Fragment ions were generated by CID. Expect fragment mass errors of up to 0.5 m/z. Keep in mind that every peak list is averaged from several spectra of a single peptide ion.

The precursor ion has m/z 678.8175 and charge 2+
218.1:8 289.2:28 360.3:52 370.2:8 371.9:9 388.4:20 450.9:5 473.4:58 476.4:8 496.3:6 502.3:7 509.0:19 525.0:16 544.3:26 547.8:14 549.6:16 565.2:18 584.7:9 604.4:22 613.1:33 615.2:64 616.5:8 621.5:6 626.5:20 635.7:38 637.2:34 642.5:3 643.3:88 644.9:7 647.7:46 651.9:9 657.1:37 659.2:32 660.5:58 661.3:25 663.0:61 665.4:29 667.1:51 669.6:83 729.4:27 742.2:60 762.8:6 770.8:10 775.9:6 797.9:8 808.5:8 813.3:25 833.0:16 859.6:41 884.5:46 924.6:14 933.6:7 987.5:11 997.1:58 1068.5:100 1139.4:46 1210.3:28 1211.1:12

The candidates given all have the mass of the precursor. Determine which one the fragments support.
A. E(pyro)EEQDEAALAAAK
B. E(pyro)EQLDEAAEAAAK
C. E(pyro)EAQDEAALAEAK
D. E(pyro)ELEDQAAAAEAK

The answer is A. Matched b and y ions: 17 for A, 7 for B, 3 for C and 4 for D.

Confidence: 99%
Ion assignments: y2 = 218.1; y3 = 289.2; y4 = 360.3; y5 = 473.4; y6 = 544.3; y7 = 615.2; y9 = 859.6; y10 = 987.5; b3 = 370.2; b5 = 613.1; b6 = 742.2; b7 = 813.3; b8 = 884.5; b10 = 1068.5; b11 = 1139.4; b12 = 1210.3; parent-H2O^2 = 669.6